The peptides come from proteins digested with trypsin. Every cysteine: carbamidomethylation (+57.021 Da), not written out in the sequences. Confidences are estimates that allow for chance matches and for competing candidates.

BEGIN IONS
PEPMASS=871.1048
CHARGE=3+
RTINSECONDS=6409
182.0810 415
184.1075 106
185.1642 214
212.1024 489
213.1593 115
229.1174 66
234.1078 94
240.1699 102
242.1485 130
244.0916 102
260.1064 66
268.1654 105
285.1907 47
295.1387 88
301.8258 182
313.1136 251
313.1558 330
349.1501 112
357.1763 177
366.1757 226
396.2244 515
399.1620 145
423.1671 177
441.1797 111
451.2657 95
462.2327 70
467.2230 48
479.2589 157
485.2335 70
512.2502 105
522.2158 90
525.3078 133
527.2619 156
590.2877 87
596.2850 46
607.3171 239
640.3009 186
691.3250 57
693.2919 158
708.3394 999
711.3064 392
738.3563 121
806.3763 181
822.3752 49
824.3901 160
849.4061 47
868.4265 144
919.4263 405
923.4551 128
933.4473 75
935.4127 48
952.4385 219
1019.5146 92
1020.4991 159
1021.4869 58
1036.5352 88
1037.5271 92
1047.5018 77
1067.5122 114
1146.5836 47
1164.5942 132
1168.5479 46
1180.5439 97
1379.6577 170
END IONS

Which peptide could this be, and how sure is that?
VLPNTPWDIQLDQATPNPGIQMY, 0.99

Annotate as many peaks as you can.
y1: 182.0810
a2: 185.1642
b2: 213.1593
PGI internal: 268.1654
DIQ internal: 357.1763
PNPG internal: 366.1757
PGIQ internal: 396.2244
y3-H2O: 423.1671
y3: 441.1797
PNPGI internal: 479.2589
QLDQ internal: 485.2335
PWDI internal: 512.2502
b5: 525.3078
PGIQM internal: 527.2619
PNTPW internal: 596.2850
PNPGIQ internal: 607.3171
y6-NH3: 691.3250
y6: 708.3394
PNTPWD internal: 711.3064
y7: 822.3752
y8: 919.4263
b8: 923.4551
b9-NH3: 1019.5146
y9: 1020.4991
b9: 1036.5352
b10-H2O: 1146.5836
b10: 1164.5942

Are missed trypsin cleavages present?
Zero missed sites.

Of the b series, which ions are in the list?
b2, b5, b8, b9 and b10.

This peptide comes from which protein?
glucokinase (SMACR_01265, A0A8S8ZXR2), residues 479 to 501.